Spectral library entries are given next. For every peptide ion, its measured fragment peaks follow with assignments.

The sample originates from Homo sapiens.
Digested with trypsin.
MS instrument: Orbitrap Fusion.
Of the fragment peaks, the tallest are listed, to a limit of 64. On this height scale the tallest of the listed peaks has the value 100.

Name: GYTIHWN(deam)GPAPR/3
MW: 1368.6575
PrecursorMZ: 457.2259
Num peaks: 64
110.071 23 H immonium
120.081 20
129.102 17
130.065 4
130.087 8
136.076 100 Y immonium
147.113 9
149.000 10
149.009 16
149.032 10
149.041 4
159.092 9 W immonium
166.062 4
173.129 4
173.496 8
175.119 20 y1
183.113 3
187.145 8
193.098 45 a2
194.083 4
199.181 4
220.637 5 y4++
233.166 5
235.145 27
251.151 4 int. IH
252.112 6
255.146 8 y2-NH3
260.196 4
262.141 16
267.111 4
272.173 9 y2
277.119 4
283.147 4
293.115 7
299.141 21
305.114 7
324.145 5 int. HW
330.641 4
343.209 4 y3
352.200 10 int. TIH
362.187 4
375.225 6
410.855 8
418.211 4
435.239 21
436.237 6
439.173 4 int. HWN(deam)
440.186 8
440.265 9 y4
459.728 6
468.233 12 y8++
492.263 9
497.286 46 y5
522.297 13
543.294 6
612.316 24 y6
633.329 9
651.340 25
723.361 5
780.369 4
798.394 22 y7
814.408 24
836.443 5
858.490 21
Probability: 0.99